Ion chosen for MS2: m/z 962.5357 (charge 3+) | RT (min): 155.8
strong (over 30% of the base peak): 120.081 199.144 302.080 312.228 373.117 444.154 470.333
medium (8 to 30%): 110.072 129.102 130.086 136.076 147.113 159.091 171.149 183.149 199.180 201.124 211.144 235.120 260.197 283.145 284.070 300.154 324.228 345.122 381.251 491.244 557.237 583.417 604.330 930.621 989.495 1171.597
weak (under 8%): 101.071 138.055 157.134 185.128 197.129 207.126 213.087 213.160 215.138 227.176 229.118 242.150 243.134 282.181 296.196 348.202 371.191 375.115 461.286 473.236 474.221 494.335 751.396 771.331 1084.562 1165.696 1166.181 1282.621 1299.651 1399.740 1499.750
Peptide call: C(pyrocam)SAAALDVLANVFREELLPHLLPLLK (0.40)
What each peak is: y1 = 147.11; y2 = 260.20; y4 = 470.33; y5 = 583.42; y8 = 930.62; b3 = 302.08; b4 = 373.12; b5 = 444.15; b6 = 557.24; b8 = 771.33; y1-H2O = 129.10; y1-NH3 = 130.09; b3-H2O = 284.07; a4 = 345.12; internal-AL-CO = 157.13; internal-LP-CO = 183.15; internal-AL = 185.13; internal-LL-CO = 199.18; internal-LD-CO = 201.12; internal-PH-CO = 207.13; internal-LP = 211.14; internal-VL = 213.16; internal-EL-CO = 215.14; internal-LL = 227.18; internal-LD = 229.12; internal-PH = 235.12; internal-EL = 243.13; internal-ALD = 300.15; internal-LLP = 324.23; internal-LPH = 348.20; internal-AALD = 371.19; internal-LLPH = 461.29; Imm-H = 110.07; Imm-F = 120.08

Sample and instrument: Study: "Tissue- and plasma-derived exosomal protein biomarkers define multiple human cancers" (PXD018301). Species listed for the study: Homo sapiens and Mus musculus. The sample: strain: Pan02 (pancreatic cancer cell line); material: exosomes from cell culture supernatant; extract: sequential ultracentrifugation, tryptic digest. For digestion, trypsin was used. MS2 fragmentation method: HCD.